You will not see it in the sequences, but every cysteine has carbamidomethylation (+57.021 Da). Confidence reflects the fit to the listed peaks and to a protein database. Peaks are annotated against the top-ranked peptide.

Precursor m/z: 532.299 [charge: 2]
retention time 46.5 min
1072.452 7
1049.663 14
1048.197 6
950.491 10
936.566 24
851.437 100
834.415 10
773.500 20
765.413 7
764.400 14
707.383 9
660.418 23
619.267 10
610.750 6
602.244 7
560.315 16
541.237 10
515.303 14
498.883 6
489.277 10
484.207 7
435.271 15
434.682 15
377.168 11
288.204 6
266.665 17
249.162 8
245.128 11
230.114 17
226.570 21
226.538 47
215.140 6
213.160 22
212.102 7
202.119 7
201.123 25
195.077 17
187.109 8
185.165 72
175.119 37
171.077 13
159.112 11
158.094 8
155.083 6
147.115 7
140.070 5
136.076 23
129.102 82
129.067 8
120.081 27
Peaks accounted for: y1 +R at 175.119; y4 +SLN at 489.277; y5 +A at 560.315; y6 +F at 707.383; y7 +G at 764.400; y8 +S at 851.437; b2 +LV at 213.160; y1-NH3 at 158.094; y8-NH3 at 834.415; a2 at 185.165; imm(F) at 120.081
Peptide: LVSGFASLNR
How sure: fair
Could also be: IVSGFASLNR (speculative)

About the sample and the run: Species: Fomitopsis pinicola. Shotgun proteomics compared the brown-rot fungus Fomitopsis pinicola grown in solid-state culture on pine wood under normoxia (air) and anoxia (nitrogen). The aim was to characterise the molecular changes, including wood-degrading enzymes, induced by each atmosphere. For digestion, trypsin was used. Data acquired on Orbitrap Exploris 480.